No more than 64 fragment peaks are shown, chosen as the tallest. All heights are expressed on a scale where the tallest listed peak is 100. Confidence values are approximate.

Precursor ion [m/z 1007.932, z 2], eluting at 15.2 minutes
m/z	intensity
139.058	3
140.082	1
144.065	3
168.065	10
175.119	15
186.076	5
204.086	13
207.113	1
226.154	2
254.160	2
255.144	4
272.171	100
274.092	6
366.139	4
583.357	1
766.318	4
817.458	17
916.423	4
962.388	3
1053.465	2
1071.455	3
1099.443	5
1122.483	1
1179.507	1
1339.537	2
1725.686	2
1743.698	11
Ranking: {"STTDCGGPKDHPLTCDDPR": 0.60}
Fragment annotation:
139.058	3	?
140.082	1	?
144.065	3	?
168.065	10	?
175.119	15	y1
186.076	5	?
204.086	13	?
207.113	1	?
226.154	2	PK internal
254.160	2	y2-H2O
255.144	4	y2-NH3
272.171	100	y2
274.092	6	?
366.139	4	?
583.357	1	?
766.318	4	?
817.458	17	?
916.423	4	y8
962.388	3	b10
1053.465	2	y9
1071.455	3	a11
1099.443	5	b11
1122.483	1	?
1179.507	1	?
1339.537	2	?
1725.686	2	b17-H2O
1743.698	11	b17

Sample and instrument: The sample was sourced from Homo sapiens. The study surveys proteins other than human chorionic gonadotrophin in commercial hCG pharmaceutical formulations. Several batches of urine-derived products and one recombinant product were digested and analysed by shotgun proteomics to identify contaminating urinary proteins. The protease used was trypsin. How were the spectra acquired? On Q Exactive, using HCD.